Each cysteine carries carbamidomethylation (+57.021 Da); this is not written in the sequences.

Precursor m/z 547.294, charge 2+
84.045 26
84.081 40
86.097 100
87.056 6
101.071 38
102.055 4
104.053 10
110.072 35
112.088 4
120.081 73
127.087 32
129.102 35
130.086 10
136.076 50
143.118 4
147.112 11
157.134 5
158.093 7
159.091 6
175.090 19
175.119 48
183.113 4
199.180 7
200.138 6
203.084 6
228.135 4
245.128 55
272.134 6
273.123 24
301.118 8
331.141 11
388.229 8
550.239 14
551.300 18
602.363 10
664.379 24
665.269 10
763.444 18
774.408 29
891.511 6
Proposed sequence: AMQVIYVNR
Confidence in the match: 0.99
Mods: none
Elemental formula: C48H80N14O13S
Explained intensity: 49%
Measured neutral mass: 1092.573 Da
Order not fixed by the main ion series: A1-M2, V7-N8
Peaks accounted for:
84.045 26 Imm-Q-NH3
84.081 40 unknown
86.097 100 Imm-L/I
87.056 6 Imm-N
101.071 38 Imm-Q
102.055 4 unknown
104.053 10 Imm-M
110.072 35 unknown
112.088 4 Imm-R-NH3
120.081 73 unknown
127.087 32 unknown
129.102 35 unknown
130.086 10 unknown
136.076 50 Imm-Y
143.118 4 unknown
147.112 11 unknown
157.134 5 unknown
158.093 7 y1-NH3
159.091 6 unknown
175.090 19 a2
175.119 48 y1
183.113 4 unknown
199.180 7 unknown
200.138 6 unknown
203.084 6 b2
228.135 4 unknown
245.128 55 unknown
272.134 6 y2-NH3
273.123 24 unknown
301.118 8 unknown
331.141 11 b3
388.229 8 y3
550.239 14 unknown
551.300 18 y4
602.363 10 unknown
664.379 24 y5
665.269 10 unknown
763.444 18 y6
774.408 29 unknown
891.511 6 y7

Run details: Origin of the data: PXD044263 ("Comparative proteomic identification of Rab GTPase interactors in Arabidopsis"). Material from Arabidopsis thaliana was analysed. Sample conditions: strain: Col-0; material: roots; treatment: naphthyl acetic acid; dose: 5 µM; time: 3 days after treatment (17 days growth); medium: 0.3x Murashige and Skoog, 1% sucrose, liquid; extract: anti-GFP co-immunoprecipitation of crosslinked microsomes. The sample was digested using trypsin. MS instrument: Q Exactive.